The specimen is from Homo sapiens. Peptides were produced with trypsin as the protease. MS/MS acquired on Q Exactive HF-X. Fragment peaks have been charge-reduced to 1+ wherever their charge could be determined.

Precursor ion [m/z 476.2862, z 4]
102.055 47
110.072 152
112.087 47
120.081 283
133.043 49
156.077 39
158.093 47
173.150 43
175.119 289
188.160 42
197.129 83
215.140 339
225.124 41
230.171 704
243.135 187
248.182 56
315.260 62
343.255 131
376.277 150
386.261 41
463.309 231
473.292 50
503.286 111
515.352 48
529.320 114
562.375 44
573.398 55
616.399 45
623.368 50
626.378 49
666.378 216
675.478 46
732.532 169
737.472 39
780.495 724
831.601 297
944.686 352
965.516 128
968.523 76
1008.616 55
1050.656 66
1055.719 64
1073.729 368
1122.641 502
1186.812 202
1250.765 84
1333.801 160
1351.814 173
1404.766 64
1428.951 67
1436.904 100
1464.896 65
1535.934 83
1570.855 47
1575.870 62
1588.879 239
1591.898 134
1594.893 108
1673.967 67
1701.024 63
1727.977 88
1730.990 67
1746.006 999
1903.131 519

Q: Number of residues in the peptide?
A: Residue count: 9.

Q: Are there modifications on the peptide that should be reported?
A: Yes. Modification list: a TMT 6/10/11-plex tag on the N-terminus, carbamidomethylation on C2, a TMT 6/10/11-plex tag on K4 and a TMT 6/10/11-plex tag on K8.

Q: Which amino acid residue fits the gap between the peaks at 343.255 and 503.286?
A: A difference of 160.031 is observed; it matches cysteine (C) with carbamidomethylation, residue mass 160.031.

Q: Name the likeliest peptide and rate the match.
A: [TMT6plex]-LC[Carbamidomethyl]FK[TMT6plex]DFTK[TMT6plex]R
Reliability: 99%

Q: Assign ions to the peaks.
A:
  175.119 y1+
  780.495 y4+
  343.255 b1+
  503.286 b2+
  1122.641 b5+
  158.093 y1-NH3+
  515.352 y2-NH3+
  616.399 y3-NH3+
  315.260 a1+
  112.087 imm. R-NH3
  120.081 imm. F
  133.043 imm. C(cam)
  230.171 cleaved tag

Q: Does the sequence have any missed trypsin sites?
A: 2; cleavage was missed after K4 and K8.

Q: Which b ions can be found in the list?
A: b1, b2 and b5.

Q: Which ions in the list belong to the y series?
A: y1 and y4.